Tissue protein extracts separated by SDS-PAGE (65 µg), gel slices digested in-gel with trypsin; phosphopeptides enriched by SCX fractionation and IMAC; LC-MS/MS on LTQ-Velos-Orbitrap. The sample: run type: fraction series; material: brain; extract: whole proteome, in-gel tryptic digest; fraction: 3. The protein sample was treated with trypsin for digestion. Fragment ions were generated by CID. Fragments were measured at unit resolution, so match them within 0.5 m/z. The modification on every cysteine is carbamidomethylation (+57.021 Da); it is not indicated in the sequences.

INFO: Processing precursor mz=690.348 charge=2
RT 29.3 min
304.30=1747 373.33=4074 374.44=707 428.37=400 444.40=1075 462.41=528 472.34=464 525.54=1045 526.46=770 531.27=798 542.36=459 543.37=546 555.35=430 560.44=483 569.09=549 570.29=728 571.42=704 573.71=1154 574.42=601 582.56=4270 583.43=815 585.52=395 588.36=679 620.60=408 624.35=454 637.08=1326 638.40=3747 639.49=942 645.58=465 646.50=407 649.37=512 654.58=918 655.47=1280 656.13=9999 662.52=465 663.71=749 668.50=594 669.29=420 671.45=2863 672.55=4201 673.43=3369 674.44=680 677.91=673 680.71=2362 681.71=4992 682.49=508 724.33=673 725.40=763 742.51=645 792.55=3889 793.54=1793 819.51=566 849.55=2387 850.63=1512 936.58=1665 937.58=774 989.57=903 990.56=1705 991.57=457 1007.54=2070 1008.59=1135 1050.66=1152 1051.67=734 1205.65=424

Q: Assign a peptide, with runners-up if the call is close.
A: SELNSGPGPPAPTR
Chance of being right: 0.99
Next best: -

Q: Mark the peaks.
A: 373.33 = y3 | 638.40 = y6 | 792.55 = y8 | 849.55 = y9 | 1050.66 = y11 | 582.56 = y12(2+) | 531.27 = b5 | 588.36 = b6 | 742.51 = b8 | 1007.54 = b11 | 1205.65 = b13 | 570.29 = b6-18 | 668.50 = b7-17 | 724.33 = b8-18 | 725.40 = b8-17 | 989.57 = b11-18 | 990.56 = b11-17 | 560.44 = a6 | 444.40 = y4 or b4 | 936.58 = y10 or b10 | 681.71 = p-18(2+) | 374.44 = y3 M+1 | 639.49 = y6 M+1 | 793.54 = y8 M+1 | 850.63 = y9 M+1 | 991.57 = b11-17 M+1 | 1008.59 = b11 M+1 | 1051.67 = y11 M+1